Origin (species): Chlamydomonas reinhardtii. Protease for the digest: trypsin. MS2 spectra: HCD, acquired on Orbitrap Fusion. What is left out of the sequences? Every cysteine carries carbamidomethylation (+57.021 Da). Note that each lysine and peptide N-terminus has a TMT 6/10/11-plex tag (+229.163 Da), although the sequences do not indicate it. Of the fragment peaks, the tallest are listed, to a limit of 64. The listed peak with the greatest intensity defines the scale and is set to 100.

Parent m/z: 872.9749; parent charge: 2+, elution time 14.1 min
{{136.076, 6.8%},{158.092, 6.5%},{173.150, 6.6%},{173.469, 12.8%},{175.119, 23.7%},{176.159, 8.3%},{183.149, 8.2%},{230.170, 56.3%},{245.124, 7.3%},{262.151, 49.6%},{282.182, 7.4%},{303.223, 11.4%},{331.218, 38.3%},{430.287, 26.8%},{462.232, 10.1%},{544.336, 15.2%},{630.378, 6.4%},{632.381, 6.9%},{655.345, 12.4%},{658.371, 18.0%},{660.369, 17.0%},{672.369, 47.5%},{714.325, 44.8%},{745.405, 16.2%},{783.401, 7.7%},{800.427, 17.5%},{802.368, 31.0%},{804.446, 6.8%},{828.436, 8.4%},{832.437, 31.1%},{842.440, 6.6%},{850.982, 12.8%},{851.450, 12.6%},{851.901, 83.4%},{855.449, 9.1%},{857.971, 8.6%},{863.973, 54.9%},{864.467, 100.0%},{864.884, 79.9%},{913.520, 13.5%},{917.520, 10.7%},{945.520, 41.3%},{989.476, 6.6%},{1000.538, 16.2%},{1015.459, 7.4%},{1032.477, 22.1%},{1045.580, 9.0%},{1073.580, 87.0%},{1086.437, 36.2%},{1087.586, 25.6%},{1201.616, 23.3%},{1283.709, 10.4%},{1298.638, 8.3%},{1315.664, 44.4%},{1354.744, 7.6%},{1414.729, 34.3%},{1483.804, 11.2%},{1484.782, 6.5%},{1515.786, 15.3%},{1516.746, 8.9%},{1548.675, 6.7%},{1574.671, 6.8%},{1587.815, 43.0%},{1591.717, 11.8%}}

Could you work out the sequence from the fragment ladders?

Precursor neutral mass is 1743.935 Da (m/z 872.9749, charge state 2+).

Starting from water plus a proton (19.018), the y series reads from the C-terminus:
y1 175.119: +156.101 = R
y2 262.151: +87.032 = S
y4 462.232: +200.081 = tentatively A + E, order unknown
y6 672.369: +210.137 = tentatively L/I + P, order unknown
y7 800.427: +128.058 = Q
y8 913.520: +113.093 = L/I
y9 1000.538: +87.018 = S
y10 1087.586: +87.048 = S
y11 1201.616: +114.030 = N
y12 1315.664: +114.048 = N
y13 1414.729: +99.065 = V
Difference between MH+ and the last y ion: 330.21 = T with the terminal +229.16

Stepping through the b ions from the N-terminus, beginning from a proton (1.007):
b1 331.218: +330.211 = T with the terminal +229.16
b2 430.287: +99.069 = V
b3 544.336: +114.049 = N
b4 658.371: +114.035 = N
b5 745.405: +87.034 = S
b6 832.437: +87.032 = S
b7 945.520: +113.083 = L/I
b8 1073.580: +128.060 = Q
b10 1283.709: +210.129 = tentatively L/I + P, order unknown
b11 1354.744: +71.035 = A
b12 1483.804: +129.060 = E
Delta (MH+ - H2O - last b): 243.13 = tentatively R + S, order unknown

What the steps support is TVNNSSLQ<gap 210.129>AESR; they leave the rest open. Mass does not tell L from I, so L stands for either.

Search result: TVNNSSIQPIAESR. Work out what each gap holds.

210.129 Da is PI, whose residues add up to 210.137.
Its calculated mass is 1743.932 Da, and the precursor gives 1743.935.

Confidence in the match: secure
Ion assignments: 175.12 y1+ | 262.15 y2+ | 462.23 y4+ | 672.37 y6+ | 800.43 y7+ | 913.52 y8+ | 1000.54 y9+ | 1087.59 y10+ | 1201.62 y11+ | 1315.66 y12+ | 1414.73 y13+ | 331.22 b1+ | 430.29 b2+ | 544.34 b3+ | 658.37 b4+ | 745.41 b5+ | 832.44 b6+ | 945.52 b7+ | 1073.58 b8+ | 1283.71 b10+ | 1354.74 b11+ | 1483.80 b12+ | 158.09 y1-NH3+ | 245.12 y2-NH3+ | 655.35 y6-NH3+ | 783.40 y7-NH3+ | 1298.64 y12-NH3+ | 303.22 a1+ | 630.38 a4+ | 804.45 a6+ | 917.52 a7+ | 1045.58 a8+ | 863.97 prec-H2O++ | 864.47 prec-NH3++ | 282.18 int PIA | 230.17 cleaved tag